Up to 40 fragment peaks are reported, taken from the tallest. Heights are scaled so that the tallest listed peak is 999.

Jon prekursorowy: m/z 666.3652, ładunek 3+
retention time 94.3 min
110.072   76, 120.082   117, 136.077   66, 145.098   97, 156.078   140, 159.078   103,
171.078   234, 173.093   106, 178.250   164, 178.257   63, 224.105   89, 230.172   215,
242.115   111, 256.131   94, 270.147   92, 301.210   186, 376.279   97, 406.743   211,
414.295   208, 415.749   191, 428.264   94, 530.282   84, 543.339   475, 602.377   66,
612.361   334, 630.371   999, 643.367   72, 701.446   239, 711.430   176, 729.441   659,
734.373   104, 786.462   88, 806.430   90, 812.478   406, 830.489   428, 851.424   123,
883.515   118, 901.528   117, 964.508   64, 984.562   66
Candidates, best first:
* (+229.16)-ANDLYLPEESLM(+15.99)K(+229.16) - 90%
Chemical formula: C83[13C]8H147N17[15N]2O28S
Theoretical neutral mass: 1996.0593 Da
Precursor error: +7.3 ppm
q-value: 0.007
Order taken from the database: N2-D3, L6-M12
Fragment annotation:
376.279 → y1 +K(+229.16)
301.210 → b1 +(+229.16)-A
530.282 → b3 +ND
643.367 → b4 +L
806.430 → b5 +Y
136.077 → imm Y
230.172 → tag ion

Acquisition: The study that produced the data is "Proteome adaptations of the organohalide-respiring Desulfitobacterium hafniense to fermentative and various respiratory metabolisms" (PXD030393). The sample is from Desulfitobacterium hafniense DCB-2. Proteolysis: trypsin. Spectra were acquired by HCD fragmentation; the instrument was Orbitrap Fusion Lumos.